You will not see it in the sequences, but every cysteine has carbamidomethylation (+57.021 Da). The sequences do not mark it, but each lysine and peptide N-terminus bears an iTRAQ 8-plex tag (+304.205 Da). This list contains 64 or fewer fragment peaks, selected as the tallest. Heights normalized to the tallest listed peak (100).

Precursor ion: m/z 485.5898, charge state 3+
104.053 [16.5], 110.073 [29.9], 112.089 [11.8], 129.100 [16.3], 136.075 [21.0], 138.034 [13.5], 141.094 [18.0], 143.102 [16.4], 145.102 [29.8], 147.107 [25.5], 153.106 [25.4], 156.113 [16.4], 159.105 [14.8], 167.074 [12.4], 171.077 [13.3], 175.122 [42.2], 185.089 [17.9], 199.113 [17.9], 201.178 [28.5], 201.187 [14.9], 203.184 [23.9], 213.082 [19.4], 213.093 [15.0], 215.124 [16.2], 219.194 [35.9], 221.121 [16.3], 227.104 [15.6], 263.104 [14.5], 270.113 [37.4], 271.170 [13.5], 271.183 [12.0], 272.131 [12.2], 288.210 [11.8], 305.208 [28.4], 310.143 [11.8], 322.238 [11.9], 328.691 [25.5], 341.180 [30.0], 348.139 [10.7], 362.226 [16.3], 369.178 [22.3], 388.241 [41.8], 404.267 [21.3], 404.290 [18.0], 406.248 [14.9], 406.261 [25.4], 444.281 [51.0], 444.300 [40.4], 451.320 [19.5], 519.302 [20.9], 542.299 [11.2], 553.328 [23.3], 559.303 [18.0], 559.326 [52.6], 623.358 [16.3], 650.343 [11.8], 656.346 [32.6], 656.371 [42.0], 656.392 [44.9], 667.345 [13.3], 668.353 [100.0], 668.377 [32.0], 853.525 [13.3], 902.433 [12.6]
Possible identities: {"TFDMPDGVIR": "confident"}
Elemental formula: C57[13C]7H103N16[15N]O19S
Precursor error: -4.6 ppm
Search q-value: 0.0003
Residues whose order the peaks leave open: G7-R10
Fragment annotation: y4 at 444.300 | y5 at 559.326 | y6 at 656.371 | y6++ at 328.691 | y8 at 902.433 | b1 at 406.261 | b2 at 553.328 | b3 at 668.353 | y5-NH3 at 542.299 | b3-H2O at 650.343 | int(PDGV) at 369.178 | imm(M) at 104.053

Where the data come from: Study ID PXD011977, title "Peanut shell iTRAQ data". Biological source: Arachis hypogaea. Experimental condition: run type: fraction series; material: shell; extract: high-pH reversed-phase peptide fraction; itraq channels: mixed treatment conditions. The protein sample was treated with trypsin for digestion. Instrument = TripleTOF 5600.